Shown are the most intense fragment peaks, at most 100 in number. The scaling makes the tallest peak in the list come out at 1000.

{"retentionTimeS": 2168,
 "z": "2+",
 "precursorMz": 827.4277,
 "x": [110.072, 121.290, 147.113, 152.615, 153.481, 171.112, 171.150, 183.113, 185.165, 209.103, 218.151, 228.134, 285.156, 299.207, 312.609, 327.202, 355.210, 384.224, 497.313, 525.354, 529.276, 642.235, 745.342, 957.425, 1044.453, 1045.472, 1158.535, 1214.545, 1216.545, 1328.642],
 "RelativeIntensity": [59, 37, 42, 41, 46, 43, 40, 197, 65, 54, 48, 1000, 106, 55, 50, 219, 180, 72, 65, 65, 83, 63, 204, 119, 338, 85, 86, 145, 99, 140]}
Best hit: GAVVIGISPDSESSHAK (prob. 99%)
Formula: C70H116N20O26
Theoretical neutral mass: 1652.8370 Da
Share of listed intensity explained: 69%
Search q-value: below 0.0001
Protein match: thioredoxin-dependent peroxiredoxin (ygaF, A0A0B7H0Z3)
Position in protein: 62-78
Order not fixed by the main ion series: G1-V3, P9-D10, S11-E12
Fragment annotation:
y(1) +K 147.113
y(2) +A 218.151
y(3) +H 355.210
y(5) +SS 529.276
y(7) +SE 745.342
y(9) +PD 957.425
y(10) +S 1044.453
y(12) +GI 1214.545
b(3) +GAV 228.134
b(4) +V 327.202
b(6) +IG 497.313
a(4) 299.207
int(AV) 171.112
int(HA) 209.103
immonium H 110.072

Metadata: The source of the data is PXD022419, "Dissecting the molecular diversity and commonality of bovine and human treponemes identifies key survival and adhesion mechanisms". Sample details: material: cell pellet. Protein digestion was performed with trypsin. Analysis was carried out on Q Exactive.